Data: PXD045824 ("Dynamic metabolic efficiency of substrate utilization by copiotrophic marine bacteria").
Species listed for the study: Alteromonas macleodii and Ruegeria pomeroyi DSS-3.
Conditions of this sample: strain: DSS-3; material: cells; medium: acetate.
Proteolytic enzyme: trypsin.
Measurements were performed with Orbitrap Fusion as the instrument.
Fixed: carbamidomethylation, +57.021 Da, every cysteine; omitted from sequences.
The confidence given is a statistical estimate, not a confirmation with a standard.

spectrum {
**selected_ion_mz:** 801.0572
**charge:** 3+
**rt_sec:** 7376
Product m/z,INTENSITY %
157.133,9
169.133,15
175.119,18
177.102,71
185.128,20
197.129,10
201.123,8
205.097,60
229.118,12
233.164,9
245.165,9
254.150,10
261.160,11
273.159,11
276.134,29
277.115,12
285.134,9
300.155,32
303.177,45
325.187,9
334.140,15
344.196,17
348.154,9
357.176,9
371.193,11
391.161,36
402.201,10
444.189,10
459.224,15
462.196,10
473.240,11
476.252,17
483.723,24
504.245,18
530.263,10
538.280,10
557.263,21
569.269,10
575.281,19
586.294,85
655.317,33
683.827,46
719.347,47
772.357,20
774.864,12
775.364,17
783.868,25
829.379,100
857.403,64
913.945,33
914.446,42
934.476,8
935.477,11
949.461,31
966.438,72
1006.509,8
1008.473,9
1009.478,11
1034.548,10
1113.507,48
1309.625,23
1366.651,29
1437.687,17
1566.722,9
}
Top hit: GFADLALFEAGPVFHGGEPGEQR
Reliability: near certain, 99%
Calculated monoisotopic mass: 2400.1499 Da; Intensity explained: 88%; Backbone bonds with an ion: 17 of 22; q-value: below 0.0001; Neutral mass: 2400.150 Da; Order taken from the database: G1-F2, P12-V13, G17-E18, P19-E21
Peak identities:
mz,ion
157.133,int LA-CO
169.133,int PV-CO
175.119,y1
177.102,a2
185.128,int LA
197.129,int PV
201.123,int DL-CO
205.097,b2
229.118,int DL
233.164,int LF-CO
254.150,int GPV
261.160,int LF
276.134,b3
285.134,y5-NH3(2+)
300.155,int ADL
303.177,y2
325.187,int AGPV
334.140,int FAD
344.196,int PVF
348.154,int FEA
371.193,int ADLA
391.161,b4
476.252,a5
483.723,y9(2+)
504.245,b5
538.280,int PVFHG
569.269,y5-NH3
575.281,b6
586.294,y5
655.317,y12(2+)
683.827,y13(2+)
719.347,y14(2+)
772.357,y7
774.864,y15-H2O(2+)
775.364,y15-H2O(2+) iso1
783.868,y15(2+)
829.379,y8
857.403,y16(2+)
913.945,y17(2+)
914.446,y17(2+) iso1
949.461,y18(2+)
966.438,y9
1113.507,y10
1309.625,y12
1366.651,y13
1437.687,y14
1566.722,y15